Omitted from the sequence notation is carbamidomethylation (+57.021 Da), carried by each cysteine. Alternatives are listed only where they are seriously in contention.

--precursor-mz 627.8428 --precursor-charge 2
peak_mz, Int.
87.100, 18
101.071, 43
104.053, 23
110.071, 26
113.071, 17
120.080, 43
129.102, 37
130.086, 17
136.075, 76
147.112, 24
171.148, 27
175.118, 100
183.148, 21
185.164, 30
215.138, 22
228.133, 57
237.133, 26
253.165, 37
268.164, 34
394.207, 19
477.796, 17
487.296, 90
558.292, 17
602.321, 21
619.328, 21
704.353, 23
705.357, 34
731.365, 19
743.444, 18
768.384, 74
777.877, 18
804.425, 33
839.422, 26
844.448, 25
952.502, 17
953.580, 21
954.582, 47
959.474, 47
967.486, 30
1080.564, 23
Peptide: [Gln->pyro-Glu]-QLARRCAQLR (confidence 90%)
Calculated mass: 1253.6775 Da
Precursor mass error: -5.1 ppm
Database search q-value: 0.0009
Protein: Gem-associated protein 2 (gemin2, A0A671XAD4)
Position in protein: 229-238
Observed mass: 1253.671 Da
Residues the ladder does not order: Q1-C6
Assigned peaks: {"101.071": "imm(Q)", "175.118": "y1", "268.164": "a3", "487.296": "y4", "619.328": "p-17(2+)", "768.384": "b6", "839.422": "b7", "967.486": "b8", "1080.564": "b9"}

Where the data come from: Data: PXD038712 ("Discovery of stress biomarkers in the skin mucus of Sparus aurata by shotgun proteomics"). Species: Sparus aurata. The sample: material: skin mucus; treatment: hypoxia. The proteins were cleaved with trypsin. Acquisition was done on Q Exactive.